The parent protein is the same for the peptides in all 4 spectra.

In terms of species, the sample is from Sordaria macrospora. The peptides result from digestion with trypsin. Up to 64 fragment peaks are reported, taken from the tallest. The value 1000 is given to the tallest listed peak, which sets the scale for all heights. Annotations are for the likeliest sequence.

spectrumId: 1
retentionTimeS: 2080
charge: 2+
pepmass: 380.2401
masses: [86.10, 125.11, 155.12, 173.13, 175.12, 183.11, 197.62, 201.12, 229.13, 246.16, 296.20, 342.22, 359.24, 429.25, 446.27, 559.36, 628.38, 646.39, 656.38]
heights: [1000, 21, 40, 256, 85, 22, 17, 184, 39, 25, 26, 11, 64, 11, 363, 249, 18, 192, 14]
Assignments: 86.10 (Imm-L/I), 446.27 (y4), 173.13 (a2), 559.36 (y5), 646.39 (y6), 201.12 (b2), 175.12 (y1), 359.24 (y3), 229.13 (y2-NH3), 296.20 (b3-H2O), 246.16 (y2), 183.11 (b2-H2O), 628.38 (y6-H2O), 342.22 (y3-NH3), 429.25 (y4-NH3)
Putative IDs:
* LSISIAR: high, 99%

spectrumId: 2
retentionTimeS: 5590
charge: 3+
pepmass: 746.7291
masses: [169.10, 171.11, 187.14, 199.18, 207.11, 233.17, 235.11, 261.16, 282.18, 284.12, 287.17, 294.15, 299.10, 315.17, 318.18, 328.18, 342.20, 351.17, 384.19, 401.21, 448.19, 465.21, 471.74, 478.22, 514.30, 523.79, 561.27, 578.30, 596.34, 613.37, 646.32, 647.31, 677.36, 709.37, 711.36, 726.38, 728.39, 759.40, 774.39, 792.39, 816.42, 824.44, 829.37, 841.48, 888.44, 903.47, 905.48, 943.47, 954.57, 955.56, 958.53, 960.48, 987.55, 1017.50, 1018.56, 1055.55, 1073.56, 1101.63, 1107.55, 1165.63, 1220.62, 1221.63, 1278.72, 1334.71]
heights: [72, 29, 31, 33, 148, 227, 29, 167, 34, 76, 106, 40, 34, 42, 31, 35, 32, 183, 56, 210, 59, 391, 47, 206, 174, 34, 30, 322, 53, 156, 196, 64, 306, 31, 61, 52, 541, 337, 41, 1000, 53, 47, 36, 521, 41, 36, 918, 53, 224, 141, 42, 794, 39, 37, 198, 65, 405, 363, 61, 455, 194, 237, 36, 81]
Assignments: 792.39 (y7), 905.48 (y8), 960.48 (b10), 728.39 (y7-CH4SO), 841.48 (y8-CH4SO), 1165.63 (y10), 1073.56 (b11), 465.21 (y4), 1101.63 (y10-CH4SO), 759.40 (b7), 578.30 (y5), 677.36 (y6), 1221.63 (b12 13C), 233.17 (int. IF-CO), 954.57 (y9-CH4SO), 401.21 (y4-CH4SO), 478.22 (b4), 1018.56 (y9), 646.32 (b6), 1220.62 (b12), 351.17 (y3), 514.30 (y5-CH4SO), 261.16 (int. IF), 613.37 (y6-CH4SO), 207.11 (a2), 287.17 (y3-CH4SO), 284.12 (int. DPA), 169.10 (int. PA), 1055.55 (b11-H2O), 448.19 (y4-NH3), 816.42 (b8), 471.74 (b10-H2O^2), 315.17 (int. IGSG), 888.44 (y8-NH3), 774.39 (y7-H2O), 294.15 (y2), 1278.72 (y11), 342.20 (int. LLD), 318.18 (int. GIF), 561.27 (y5-NH3), 235.11 (b2), 171.11 (int. IG)
Putative IDs:
* SFKDPAIGSGIFLLDVLNGM[Oxidation]K: fairly high, 90%

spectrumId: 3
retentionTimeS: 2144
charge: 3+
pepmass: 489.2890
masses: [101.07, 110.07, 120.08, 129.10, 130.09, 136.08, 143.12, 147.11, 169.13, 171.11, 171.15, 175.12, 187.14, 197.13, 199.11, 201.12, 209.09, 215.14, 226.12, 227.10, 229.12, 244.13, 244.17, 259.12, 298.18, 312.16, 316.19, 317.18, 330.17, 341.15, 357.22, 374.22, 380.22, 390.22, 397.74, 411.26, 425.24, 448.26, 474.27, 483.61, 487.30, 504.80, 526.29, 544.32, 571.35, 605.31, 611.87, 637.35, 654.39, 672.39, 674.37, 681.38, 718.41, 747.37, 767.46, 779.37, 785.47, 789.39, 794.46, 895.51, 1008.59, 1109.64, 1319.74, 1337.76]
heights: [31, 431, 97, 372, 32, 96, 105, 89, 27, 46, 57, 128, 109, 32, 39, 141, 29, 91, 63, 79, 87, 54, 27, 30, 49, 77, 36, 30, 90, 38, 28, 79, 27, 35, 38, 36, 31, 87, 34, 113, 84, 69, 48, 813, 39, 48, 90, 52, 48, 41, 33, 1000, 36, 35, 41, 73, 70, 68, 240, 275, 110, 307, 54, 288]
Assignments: 681.38 (y6), 544.32 (y5), 110.07 (Imm-H), 1109.64 (y10), 1337.76 (y12), 895.51 (y8), 794.46 (y7), 201.12 (int. DI-CO), 175.12 (y1), 483.61 (precursor-NH3^3), 1008.59 (y9), 187.14 (int. IT-CO), 143.12 (int. GL-CO), 215.14 (int. IT), 611.87 (y11^2), 330.17 (int. DIT), 448.26 (y8^2), 229.12 (int. DI), 487.30 (y4), 227.10 (b2-NH3), 374.22 (y3), 312.16 (int. DIT-H2O), 785.47 (b7), 504.80 (y9^2), 226.12 (b2-H2O), 244.13 (b2), 1319.74 (y12-H2O), 298.18 (int. TLT-H2O), 654.39 (b6-H2O), 171.11 (int. GL), 767.46 (b7-H2O), 672.39 (b6), 571.35 (b5), 397.74 (y7^2), 316.19 (int. TLT), 197.13 (int. IT-H2O), 101.07 (Imm-Q), 357.22 (b3)
Putative IDs:
* KDITLTLHGLAQR: high, 99%

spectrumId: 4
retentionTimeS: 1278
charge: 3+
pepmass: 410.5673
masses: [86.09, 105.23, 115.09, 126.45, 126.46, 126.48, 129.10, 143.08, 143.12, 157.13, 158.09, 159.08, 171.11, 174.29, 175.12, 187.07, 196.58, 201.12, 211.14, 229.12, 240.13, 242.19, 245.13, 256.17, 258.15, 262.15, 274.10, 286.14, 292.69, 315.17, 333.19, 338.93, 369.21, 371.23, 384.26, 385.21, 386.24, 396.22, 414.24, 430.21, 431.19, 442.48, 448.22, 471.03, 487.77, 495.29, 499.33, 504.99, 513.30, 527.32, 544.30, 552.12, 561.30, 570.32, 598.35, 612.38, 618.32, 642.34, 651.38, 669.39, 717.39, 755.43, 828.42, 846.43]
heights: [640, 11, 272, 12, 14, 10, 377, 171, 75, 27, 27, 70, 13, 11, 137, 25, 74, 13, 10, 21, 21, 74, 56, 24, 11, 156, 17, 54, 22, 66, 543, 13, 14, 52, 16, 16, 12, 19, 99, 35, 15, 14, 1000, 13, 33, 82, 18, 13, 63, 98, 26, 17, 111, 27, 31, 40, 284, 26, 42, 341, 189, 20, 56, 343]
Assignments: 448.22 (y4), 86.09 (Imm-L/I), 333.19 (y3), 846.43 (y8), 669.39 (b7), 618.32 (y6), 115.09 (a2), 717.39 (y7), 143.08 (b2), 262.15 (y2), 175.12 (y1), 561.30 (y5), 414.24 (int. KEVG), 495.29 (b5-H2O), 143.12 (int. GL-CO), 242.19 (int. LK), 159.08 (int. AS), 315.17 (y3-H2O), 513.30 (b5), 828.42 (y8-H2O), 245.13 (y2-NH3), 286.14 (int. EVG), 371.23 (int. LKE), 651.38 (b7-H2O), 612.38 (b6), 430.21 (y4-H2O), 487.77 (y9^2), 158.09 (y1-NH3), 544.30 (y10^2), 187.07 (int. DA), 256.17 (b3), 229.12 (int. EV), 240.13 (int. KE-H2O), 274.10 (int. DAS), 384.26 (b4), 385.21 (int. VGLD), 431.19 (y4-NH3), 171.11 (int. GL), 201.12 (int. EV-CO), 258.15 (int. KE)
Putative IDs:
* AALKEVGLDASR: high, 99%

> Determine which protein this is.
Fimbrin (SMACR_06170, A0A8S8ZRL9).

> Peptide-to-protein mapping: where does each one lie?
AALKEVGLDASR (58-69), KDITLTLHGLAQR (521-533), SFKDPAIGSGIFLLDVLNGMK (563-583), LSISIAR (607-613).

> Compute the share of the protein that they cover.
8% (53 of 649 residues).